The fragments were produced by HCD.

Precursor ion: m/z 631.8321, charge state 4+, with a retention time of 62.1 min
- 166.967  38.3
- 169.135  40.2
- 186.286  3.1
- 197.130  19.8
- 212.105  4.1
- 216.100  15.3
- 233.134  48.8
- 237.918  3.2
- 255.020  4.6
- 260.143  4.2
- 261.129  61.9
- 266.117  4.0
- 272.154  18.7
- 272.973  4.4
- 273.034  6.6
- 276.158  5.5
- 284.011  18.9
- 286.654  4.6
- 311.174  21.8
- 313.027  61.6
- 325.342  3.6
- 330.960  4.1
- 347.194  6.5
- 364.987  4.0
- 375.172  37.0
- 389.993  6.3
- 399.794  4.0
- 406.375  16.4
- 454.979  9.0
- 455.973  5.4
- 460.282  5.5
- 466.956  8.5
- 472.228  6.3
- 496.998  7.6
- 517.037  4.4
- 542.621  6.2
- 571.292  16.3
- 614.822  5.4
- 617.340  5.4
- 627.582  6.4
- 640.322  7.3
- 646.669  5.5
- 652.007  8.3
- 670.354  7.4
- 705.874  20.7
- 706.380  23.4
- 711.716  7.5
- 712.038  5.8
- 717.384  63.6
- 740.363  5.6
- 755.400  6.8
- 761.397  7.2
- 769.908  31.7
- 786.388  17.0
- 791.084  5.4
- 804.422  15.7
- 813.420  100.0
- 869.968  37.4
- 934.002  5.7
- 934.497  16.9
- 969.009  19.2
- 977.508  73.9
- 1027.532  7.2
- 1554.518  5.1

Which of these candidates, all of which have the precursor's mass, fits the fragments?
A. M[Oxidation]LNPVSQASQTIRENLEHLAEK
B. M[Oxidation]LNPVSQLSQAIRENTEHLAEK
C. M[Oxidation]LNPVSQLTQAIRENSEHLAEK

The answer is M[Oxidation]LNPVSQLSQAIRENTEHLAEK, option B. The matched b and y ions number 14 for A, 19 for B and 16 for C.

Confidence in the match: firm, 99%
Fragment assignments:
197.130 b2-CH4SO
212.105 NP internal
216.100 SQ internal
233.134 a2
261.129 b2
276.158 y2
311.174 b3-CH4SO
347.194 y3
375.172 b3
460.282 y4
472.228 b4
542.621 y14+++
571.292 b5
627.582 parent-NH3++++
640.322 b6-H2O
652.007 y17+++
670.354 y11++
705.874 y12++
706.380 y12++ iso1
717.384 y19+++
755.400 y20+++
761.397 y13-NH3++
769.908 y13++
786.388 b7
804.422 y14-H2O++
813.420 y14++
869.968 y15++
934.002 y16++
969.009 y17-NH3++
977.508 y17++